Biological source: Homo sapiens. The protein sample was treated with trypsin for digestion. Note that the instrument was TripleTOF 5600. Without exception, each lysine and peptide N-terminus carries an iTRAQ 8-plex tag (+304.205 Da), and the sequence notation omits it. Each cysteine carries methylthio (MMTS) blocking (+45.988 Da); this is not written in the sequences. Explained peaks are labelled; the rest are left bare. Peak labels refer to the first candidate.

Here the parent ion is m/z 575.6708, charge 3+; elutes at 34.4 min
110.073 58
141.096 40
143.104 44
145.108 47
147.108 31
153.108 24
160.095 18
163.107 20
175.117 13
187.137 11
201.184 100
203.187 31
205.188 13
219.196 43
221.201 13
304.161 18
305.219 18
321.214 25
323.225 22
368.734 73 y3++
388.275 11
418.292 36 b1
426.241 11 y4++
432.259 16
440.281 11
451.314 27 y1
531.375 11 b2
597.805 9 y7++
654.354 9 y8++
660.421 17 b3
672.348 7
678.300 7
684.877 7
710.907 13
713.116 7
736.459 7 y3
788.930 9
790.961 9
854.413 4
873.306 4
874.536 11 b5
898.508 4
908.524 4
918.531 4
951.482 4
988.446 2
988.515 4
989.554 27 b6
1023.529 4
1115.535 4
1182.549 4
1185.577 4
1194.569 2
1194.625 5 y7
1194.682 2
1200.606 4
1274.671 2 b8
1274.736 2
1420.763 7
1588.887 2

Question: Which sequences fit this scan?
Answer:
1. LIEVDDERK (near certain, 98%)

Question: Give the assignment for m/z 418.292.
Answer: The signal at m/z 418.292 is annotated b1: the first residue (L), charge 1+.

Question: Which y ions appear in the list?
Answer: y1, y3, y4, y7 and y8.

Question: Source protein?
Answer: Small ribosomal subunit protein eS6 (RPS6, P62753), residues 15 to 23.

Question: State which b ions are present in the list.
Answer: b1, b2, b3, b5, b6 and b8.